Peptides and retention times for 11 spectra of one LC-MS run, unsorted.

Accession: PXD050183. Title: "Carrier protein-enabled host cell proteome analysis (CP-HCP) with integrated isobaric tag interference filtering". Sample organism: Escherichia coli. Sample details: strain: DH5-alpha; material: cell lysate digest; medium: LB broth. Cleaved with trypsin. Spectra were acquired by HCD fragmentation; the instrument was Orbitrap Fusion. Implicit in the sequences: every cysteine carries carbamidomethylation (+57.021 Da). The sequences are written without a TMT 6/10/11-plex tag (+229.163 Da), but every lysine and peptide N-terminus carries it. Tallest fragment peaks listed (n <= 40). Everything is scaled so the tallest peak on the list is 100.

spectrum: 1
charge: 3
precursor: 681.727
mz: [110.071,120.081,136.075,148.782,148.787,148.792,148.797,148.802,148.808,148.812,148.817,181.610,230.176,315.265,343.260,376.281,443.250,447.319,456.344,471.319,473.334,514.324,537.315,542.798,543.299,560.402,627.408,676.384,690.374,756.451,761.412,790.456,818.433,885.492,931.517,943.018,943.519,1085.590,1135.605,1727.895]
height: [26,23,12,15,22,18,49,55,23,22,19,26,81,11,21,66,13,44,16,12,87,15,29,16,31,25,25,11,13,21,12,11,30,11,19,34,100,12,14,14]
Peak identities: 376.281 = y1 | 473.334 = y2 | 690.374 = b4 | 761.412 = b5 | 818.433 = b6 | 931.517 = b7 | 1135.605 = b9 | 110.071 = imm(H) | 120.081 = imm(F)
Suggested sequence: MDTLAGIFGIGQHPK
Certainty: confident, 99%
Runners-up: nothing close
Recorded at 87.0 min

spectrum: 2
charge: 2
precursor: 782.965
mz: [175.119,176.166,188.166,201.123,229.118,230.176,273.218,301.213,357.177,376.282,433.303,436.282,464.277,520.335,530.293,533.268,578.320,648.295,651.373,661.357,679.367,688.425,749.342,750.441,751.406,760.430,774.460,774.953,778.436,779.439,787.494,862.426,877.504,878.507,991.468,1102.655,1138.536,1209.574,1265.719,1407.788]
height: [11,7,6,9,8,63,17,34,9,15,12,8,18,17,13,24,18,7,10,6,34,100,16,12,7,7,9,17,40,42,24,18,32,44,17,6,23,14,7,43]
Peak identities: 376.282 = y1 | 433.303 = y2 | 520.335 = y3 | 688.425 = y5 | 787.494 = y6 | 301.213 = b1 | 464.277 = b2 | 578.320 = b3 | 679.367 = b4 | 778.436 = b5 | 877.504 = b6 | 661.357 = b4-H2O | 760.430 = b5-H2O | 273.218 = a1 | 436.282 = a2 | 651.373 = a4 | 750.441 = a5 | 774.460 = precursor-NH3²⁺
Suggested sequence: AYNTVVPASGK
Certainty: confident, 99%
Runners-up: nothing close
Recorded at 10.1 min

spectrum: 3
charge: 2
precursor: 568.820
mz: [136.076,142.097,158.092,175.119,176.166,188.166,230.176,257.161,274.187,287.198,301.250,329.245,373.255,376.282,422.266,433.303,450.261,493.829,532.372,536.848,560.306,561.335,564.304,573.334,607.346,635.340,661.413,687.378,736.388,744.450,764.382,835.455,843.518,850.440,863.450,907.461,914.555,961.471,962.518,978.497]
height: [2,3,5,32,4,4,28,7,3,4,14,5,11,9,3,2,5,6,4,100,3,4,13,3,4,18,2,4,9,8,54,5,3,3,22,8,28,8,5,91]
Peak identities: 175.119 = y1 | 274.187 = y2 | 373.255 = y3 | 573.334 = y5 | 687.378 = y6 | 850.440 = y7 | 450.261 = b2 | 564.304 = b3 | 635.340 = b4 | 764.382 = b5 | 863.450 = b6 | 962.518 = b7 | 158.092 = y1-NH3 | 257.161 = y2-NH3 | 422.266 = a2 | 607.346 = a4 | 736.388 = a5 | 835.455 = a6 | 560.306 = precursor-NH3²⁺ | 136.076 = imm(Y)
Suggested sequence: GYNAEVVR
Certainty: confident, 99%
Runners-up: nothing close
Recorded at 5.3 min

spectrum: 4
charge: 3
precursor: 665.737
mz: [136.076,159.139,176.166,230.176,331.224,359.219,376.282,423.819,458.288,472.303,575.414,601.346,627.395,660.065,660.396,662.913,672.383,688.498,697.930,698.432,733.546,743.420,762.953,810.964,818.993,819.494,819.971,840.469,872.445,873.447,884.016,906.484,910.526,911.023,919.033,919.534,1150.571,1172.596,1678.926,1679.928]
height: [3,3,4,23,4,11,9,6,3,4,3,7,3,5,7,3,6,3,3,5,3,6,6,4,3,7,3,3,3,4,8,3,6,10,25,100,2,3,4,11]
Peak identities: 376.282 = y1 | 733.546 = y2 | 423.819 = y3²⁺ | 697.930 = y8²⁺ | 818.993 = y10²⁺ | 359.219 = b1 | 472.303 = b2 | 601.346 = b3 | 672.383 = b4 | 743.420 = b5 | 906.484 = b6 | 331.224 = a1 | 660.065 = precursor-NH3³⁺ | 136.076 = imm(Y) | 660.396 = precursor-NH3³⁺ isotope
Suggested sequence: EIEAAYNELKK
Certainty: confident, 99%
Runners-up: nothing close
Recorded at 28.7 min

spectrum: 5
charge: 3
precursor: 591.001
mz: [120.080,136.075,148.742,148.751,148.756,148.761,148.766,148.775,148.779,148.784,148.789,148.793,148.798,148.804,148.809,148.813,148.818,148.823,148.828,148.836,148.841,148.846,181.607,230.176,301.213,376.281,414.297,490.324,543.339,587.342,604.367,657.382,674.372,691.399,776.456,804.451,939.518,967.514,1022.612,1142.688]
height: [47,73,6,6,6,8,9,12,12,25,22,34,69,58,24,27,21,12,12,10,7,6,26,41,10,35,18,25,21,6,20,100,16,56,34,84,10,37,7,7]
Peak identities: 376.281 = y1 | 490.324 = y2 | 604.367 = y3 | 691.399 = y4 | 301.213 = b1 | 414.297 = b2 | 543.339 = b3 | 657.382 = b4 | 804.451 = b5 | 967.514 = b6 | 587.342 = y3-NH3 | 674.372 = y4-NH3 | 776.456 = a5 | 939.518 = a6 | 120.080 = imm(F) | 136.075 = imm(Y)
Suggested sequence: AIENFYISNNK
Certainty: confident, 99%
Runners-up: nothing close
Recorded at 33.1 min

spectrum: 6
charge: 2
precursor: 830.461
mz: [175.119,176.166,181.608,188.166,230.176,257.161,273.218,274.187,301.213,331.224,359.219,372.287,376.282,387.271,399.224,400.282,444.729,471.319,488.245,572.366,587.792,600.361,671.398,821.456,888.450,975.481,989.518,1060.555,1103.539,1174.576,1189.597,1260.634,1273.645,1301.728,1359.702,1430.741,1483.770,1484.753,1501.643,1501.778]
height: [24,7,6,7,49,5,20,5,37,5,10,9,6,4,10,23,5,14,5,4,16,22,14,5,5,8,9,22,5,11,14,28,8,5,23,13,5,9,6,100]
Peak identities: 175.119 = y1 | 274.187 = y2 | 387.271 = y3 | 989.518 = y9 | 1060.555 = y10 | 1189.597 = y11 | 1260.634 = y12 | 1359.702 = y13 | 301.213 = b1 | 400.282 = b2 | 471.319 = b3 | 600.361 = b4 | 671.398 = b5 | 888.450 = b7 | 975.481 = b8 | 1103.539 = b9 | 1174.576 = b10 | 1273.645 = b11 | 257.161 = y2-NH3 | 372.287 = a2 | 572.366 = a4 | 821.456 = precursor-H2O²⁺
Suggested sequence: AVAEACGSQAVIVR
Certainty: confident, 99%
Runners-up: nothing close
Recorded at 9.8 min

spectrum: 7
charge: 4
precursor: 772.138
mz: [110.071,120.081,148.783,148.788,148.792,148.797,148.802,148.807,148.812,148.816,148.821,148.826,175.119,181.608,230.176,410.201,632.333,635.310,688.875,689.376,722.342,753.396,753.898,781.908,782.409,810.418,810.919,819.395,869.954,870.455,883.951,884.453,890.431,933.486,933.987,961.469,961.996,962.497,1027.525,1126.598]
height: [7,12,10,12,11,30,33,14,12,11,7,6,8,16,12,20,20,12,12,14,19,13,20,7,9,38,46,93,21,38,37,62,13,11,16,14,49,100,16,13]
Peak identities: 175.119 = y1 | 635.310 = y7 | 722.342 = y8 | 819.395 = y9 | 410.201 = y9²⁺ | 890.431 = y10 | 961.469 = y11 | 1027.525 = b8 | 1126.598 = b9 | 632.333 = b10²⁺ | 688.875 = b11²⁺ | 753.396 = b12²⁺ | 781.908 = b13²⁺ | 810.418 = b14²⁺ | 883.951 = b15²⁺ | 933.486 = b16²⁺ | 961.996 = b17²⁺ | 110.071 = imm(H) | 120.081 = imm(F) | 689.376 = b11²⁺ isotope | 753.898 = b12²⁺ isotope | 782.409 = b13²⁺ isotope | 810.919 = b14²⁺ isotope | 884.453 = b15²⁺ isotope | 933.987 = b16²⁺ isotope | 962.497 = b17²⁺ isotope
Suggested sequence: GNPTVEAEVHLEGGFVGMAAAPSGASTGSR
Certainty: confident, 99%
Runners-up: nothing close
Recorded at 81.0 min

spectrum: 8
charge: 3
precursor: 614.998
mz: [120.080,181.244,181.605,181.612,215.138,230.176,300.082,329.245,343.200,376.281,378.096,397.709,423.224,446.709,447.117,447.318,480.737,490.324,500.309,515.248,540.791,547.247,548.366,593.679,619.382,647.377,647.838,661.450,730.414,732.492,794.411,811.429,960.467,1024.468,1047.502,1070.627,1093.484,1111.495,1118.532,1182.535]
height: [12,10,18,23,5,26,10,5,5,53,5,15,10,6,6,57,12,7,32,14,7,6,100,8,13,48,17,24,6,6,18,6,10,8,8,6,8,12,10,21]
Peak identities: 376.281 = y1 | 447.318 = y2 | 548.366 = y3 | 661.450 = y4 | 732.492 = y5 | 329.245 = b1 | 500.309 = b3 | 647.377 = b4 | 794.411 = b5 | 1024.468 = b7 | 1111.495 = b8 | 1182.535 = b9 | 730.414 = b5-CH4SO | 960.467 = b7-CH4SO | 1047.502 = b8-CH4SO | 1093.484 = b8-H2O | 619.382 = a4 | 120.080 = imm(F)
Suggested sequence: VGNFM(+15.99)DDSAITAK
Certainty: confident, 99%
Runners-up: nothing close
Recorded at 31.6 min

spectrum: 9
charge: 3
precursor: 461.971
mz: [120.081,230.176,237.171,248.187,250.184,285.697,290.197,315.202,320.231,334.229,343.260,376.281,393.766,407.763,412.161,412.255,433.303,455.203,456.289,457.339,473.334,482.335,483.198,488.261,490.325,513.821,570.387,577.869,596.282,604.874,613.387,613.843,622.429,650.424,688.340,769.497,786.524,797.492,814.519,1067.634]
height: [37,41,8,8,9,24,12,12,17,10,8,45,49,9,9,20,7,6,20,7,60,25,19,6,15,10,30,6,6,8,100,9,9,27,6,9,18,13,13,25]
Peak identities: 376.281 = y1 | 473.334 = y2 | 237.171 = y2²⁺ | 570.387 = y3 | 285.697 = y3²⁺ | 343.260 = b1 | 250.184 = b2²⁺ | 334.229 = b4²⁺ | 814.519 = b5 | 407.763 = b5²⁺ | 456.289 = b6²⁺ | 482.335 = b2-NH3 | 290.197 = b3-NH3²⁺ | 650.424 = b4-NH3 | 797.492 = b5-NH3 | 786.524 = a5 | 120.081 = imm(F)
Suggested sequence: LRPAFPPK
Certainty: confident, 99%
Runners-up: nothing close
Recorded at 14.4 min

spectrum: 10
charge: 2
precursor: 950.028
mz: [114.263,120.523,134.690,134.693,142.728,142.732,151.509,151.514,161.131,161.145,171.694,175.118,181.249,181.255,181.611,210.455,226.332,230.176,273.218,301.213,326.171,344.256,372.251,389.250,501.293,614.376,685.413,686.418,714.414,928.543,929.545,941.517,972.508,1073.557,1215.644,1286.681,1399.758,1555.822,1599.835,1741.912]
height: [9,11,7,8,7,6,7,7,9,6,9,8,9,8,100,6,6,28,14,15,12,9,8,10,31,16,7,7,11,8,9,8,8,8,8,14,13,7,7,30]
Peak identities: 175.118 = y1 | 389.250 = y3 | 714.414 = y6 | 928.543 = y8 | 301.213 = b1 | 372.251 = b2 | 501.293 = b3 | 614.376 = b4 | 685.413 = b5 | 273.218 = a1 | 344.256 = a2 | 941.517 = precursor-NH3²⁺ | 326.171 = internal PVE | 929.545 = y8 isotope
Suggested sequence: AAELAGNDTIPVEITR
Certainty: confident, 99%
Runners-up: nothing close
Recorded at 43.9 min

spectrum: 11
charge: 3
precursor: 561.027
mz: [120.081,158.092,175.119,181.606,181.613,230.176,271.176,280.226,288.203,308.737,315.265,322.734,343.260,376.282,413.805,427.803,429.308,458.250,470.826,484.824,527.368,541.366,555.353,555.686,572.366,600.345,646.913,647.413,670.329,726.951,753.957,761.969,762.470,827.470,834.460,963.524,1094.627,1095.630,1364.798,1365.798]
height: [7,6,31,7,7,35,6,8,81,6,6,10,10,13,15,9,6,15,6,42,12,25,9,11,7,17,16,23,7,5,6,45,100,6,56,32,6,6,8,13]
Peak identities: 175.119 = y1 | 600.345 = y5 | 827.470 = y7 | 1094.627 = y10 | 322.734 = b2²⁺ | 427.803 = b4²⁺ | 484.824 = b5²⁺ | 541.366 = b6²⁺ | 646.913 = b8²⁺ | 158.092 = y1-NH3 | 555.353 = precursor-NH3³⁺ | 555.686 = precursor-NH3³⁺ isotope | 647.413 = b8²⁺ isotope | 1095.630 = y10 isotope
Suggested sequence: KGPLNLPNLTR
Certainty: confident, 99%
Runners-up: nothing close
Recorded at 30.7 min